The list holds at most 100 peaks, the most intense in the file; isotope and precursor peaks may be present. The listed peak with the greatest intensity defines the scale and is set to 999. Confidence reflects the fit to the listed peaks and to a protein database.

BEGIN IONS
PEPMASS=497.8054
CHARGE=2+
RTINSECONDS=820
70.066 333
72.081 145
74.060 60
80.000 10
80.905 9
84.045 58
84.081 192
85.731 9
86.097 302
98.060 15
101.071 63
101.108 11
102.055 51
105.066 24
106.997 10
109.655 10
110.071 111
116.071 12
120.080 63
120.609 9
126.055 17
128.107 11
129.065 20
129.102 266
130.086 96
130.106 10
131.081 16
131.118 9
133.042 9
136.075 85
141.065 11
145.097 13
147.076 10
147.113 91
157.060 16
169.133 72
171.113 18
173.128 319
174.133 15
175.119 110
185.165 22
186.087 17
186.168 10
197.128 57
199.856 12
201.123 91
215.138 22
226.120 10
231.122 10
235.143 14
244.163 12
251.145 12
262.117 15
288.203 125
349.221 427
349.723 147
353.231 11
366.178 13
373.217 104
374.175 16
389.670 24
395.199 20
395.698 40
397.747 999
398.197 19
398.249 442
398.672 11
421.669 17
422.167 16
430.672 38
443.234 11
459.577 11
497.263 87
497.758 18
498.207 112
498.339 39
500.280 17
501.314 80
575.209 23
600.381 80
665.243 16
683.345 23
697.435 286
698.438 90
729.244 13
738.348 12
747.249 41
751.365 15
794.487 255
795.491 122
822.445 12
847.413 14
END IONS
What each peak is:
y1 +R: 175.119
y3 +PT: 373.217
y4 +K: 501.314
y5 +V: 600.381
y6 +P: 697.435
y6 2+: 349.221
y7 +P: 794.487
y7 2+: 397.747
b2 +TV: 201.123
a1: 74.060
a2: 173.128
int(VP-CO): 169.133
int(VP): 197.128
imm P: 70.066
imm V: 72.081
imm K-NH3: 84.081
imm K: 101.108
a2 isotope: 174.133
y6 2+ isotope: 349.723
y7 2+ isotope: 398.249
y6 isotope: 698.438
y7 isotope: 795.491
Candidate: TVPPVKPTR (prob. 0.99)
Mods: none; Formula: C45H79N13O12; Calculated monoisotopic mass: 993.5971 Da; Precursor mass error: -0.9 ppm; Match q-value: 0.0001; Protein's organism: Mytilus edulis

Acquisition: In terms of species, the sample is from Mytilus edulis. Sample conditions: material: digestive gland mitochondria; extract: phosphoprotein enrichment; treatment: normoxic control. The enzyme used for digestion was trypsin. Spectra were acquired on Q Exactive.